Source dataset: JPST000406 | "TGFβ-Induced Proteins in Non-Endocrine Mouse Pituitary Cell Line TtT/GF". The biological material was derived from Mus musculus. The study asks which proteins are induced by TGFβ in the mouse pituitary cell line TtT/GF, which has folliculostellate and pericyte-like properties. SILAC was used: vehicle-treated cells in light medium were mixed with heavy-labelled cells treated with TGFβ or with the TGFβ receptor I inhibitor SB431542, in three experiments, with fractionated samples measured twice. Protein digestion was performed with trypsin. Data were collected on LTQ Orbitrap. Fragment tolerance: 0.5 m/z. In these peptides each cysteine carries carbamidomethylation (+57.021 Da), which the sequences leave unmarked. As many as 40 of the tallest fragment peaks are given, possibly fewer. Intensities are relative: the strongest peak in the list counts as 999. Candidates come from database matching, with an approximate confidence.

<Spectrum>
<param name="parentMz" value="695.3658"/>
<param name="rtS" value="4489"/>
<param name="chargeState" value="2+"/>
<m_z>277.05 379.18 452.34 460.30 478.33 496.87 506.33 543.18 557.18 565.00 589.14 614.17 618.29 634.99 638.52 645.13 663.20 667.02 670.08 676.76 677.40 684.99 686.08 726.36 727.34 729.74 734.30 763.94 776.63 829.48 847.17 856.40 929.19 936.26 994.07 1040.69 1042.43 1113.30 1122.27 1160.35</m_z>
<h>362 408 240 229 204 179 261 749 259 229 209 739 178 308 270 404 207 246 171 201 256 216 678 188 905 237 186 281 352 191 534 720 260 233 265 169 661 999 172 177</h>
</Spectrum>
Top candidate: LYAWELAFQDK[Label:13C(6)]
Confidence: 99%
Modified residues: a heavy SILAC label on K11
Elemental formula: C61[13C]6H94N14O18
Species: Mus musculus
Residues the ladder does not order: L1-Y2, F8-K11
Peak identities: b2+ = 277.05; y4+ = 543.18; y9++ = 557.18; y5+ = 614.17; b5-H2O+ = 645.13; b5+ = 663.20; precursor-H2O++ = 686.08; y6+ = 727.34; y7+ = 856.40; y8+ = 1042.43; y9+ = 1113.30